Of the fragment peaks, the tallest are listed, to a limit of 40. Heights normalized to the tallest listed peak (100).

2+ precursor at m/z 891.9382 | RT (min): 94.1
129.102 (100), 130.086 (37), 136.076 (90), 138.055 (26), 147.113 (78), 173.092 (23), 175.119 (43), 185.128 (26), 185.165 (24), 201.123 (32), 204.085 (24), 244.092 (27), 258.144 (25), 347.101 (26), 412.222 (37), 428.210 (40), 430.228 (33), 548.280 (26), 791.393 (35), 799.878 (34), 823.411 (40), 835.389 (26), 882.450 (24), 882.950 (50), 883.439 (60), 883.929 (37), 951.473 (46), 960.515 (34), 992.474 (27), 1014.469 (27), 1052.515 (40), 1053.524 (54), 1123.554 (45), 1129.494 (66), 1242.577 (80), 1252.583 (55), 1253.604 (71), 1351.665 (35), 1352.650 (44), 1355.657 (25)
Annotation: 147.11 = y1; 992.47 = y10; 1129.49 = y11; 1242.58 = y12; 1355.66 = y13; 799.88 = y15^2; 835.39 = y16^2; 185.13 = b2; 428.21 = b4; 791.39 = b7; 129.10 = y1-18; 130.09 = y1-17; 883.44 = precursor-17^2; 258.14 = internal ASV
Hits:
#1 LANELLDAMNNTGASVK + a sodium ion in place of a proton (+21.982 Da) (site open), tentative

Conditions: The digestion used trypsin.